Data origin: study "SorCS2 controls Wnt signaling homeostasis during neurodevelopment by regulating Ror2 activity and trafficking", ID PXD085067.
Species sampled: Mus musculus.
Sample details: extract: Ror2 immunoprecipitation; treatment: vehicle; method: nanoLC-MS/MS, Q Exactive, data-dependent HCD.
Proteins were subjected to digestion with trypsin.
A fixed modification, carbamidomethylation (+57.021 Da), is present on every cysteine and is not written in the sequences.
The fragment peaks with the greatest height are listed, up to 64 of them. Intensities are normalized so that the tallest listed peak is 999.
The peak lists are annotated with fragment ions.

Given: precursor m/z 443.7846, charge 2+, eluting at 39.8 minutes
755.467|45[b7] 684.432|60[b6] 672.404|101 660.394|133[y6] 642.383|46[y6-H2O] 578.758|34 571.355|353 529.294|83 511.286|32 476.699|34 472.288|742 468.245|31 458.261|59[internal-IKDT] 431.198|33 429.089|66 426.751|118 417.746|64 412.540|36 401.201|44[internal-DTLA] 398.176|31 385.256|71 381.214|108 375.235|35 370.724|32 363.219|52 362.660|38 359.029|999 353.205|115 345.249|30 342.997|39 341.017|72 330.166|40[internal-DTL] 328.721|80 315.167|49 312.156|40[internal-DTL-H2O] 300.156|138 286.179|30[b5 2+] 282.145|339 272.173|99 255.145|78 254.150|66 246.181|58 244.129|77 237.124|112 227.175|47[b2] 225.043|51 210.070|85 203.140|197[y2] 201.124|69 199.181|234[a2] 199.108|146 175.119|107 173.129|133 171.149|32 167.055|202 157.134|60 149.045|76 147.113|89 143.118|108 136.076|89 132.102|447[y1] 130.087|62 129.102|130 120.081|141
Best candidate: LIKDTLAL (confidence 85%)
Mods: none
Calculated monoisotopic mass: 885.5535 Da
From protein: Autophagy-related protein 101 (Atg101, Q9D8Z6)
Taxon: Mus musculus
Precursor neutral mass: 885.555 Da
Stretches of unproven order: K3-T5